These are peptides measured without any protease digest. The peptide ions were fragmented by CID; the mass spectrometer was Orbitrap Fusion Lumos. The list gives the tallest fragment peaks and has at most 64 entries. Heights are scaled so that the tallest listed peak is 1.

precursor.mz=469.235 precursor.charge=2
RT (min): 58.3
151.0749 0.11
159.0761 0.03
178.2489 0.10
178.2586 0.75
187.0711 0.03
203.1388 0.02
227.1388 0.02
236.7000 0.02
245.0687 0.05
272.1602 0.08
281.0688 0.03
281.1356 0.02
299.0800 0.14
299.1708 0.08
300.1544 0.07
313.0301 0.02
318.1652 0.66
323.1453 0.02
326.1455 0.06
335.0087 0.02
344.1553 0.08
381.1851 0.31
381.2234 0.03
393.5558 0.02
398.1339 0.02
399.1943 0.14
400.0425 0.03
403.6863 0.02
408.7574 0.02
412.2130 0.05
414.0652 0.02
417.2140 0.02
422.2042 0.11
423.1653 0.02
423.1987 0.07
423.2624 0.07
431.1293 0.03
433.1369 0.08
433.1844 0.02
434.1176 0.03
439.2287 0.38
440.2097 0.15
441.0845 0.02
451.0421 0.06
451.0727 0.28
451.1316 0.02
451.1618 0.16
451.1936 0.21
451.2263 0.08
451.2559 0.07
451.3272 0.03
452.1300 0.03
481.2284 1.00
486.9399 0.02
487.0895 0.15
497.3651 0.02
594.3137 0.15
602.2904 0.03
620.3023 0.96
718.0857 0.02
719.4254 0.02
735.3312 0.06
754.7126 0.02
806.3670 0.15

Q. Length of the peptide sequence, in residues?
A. Number of residues: 9.

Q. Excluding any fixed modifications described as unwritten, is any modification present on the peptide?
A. The answer is no.

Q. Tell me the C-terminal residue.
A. Leucine or isoleucine (L/I).

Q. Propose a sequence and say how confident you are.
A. GQSALYDAL, 85%; or QGTGLYEGL, 15%

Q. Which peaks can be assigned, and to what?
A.
* 481.2284 = y4
* 620.3023 = b6
* 318.1652 = y3
* 439.2287 = b5-H2O
* 594.3137 = y5
* 806.3670 = b8
* 440.2097 = b5-NH3
* 344.1553 = b4
* 272.1602 = internal SAL
* 300.1544 = y3-H2O
* 326.1455 = b4-H2O
* 735.3312 = b7
* 159.0761 = internal SA
* 187.0711 = internal DA
* 602.2904 = b6-H2O
* 203.1388 = y2

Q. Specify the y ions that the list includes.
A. y2, y3, y4 and y5.

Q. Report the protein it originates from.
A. RanBP2-like and GRIP domain-containing protein 3 (RGPD3, A6NKT7), residues 382 to 390 (not unique: other genes encoding it, 4).

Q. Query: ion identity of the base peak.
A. The annotation at m/z 481.2284 is y4, which stands for the last 4 residues (YDAL), charge 1+.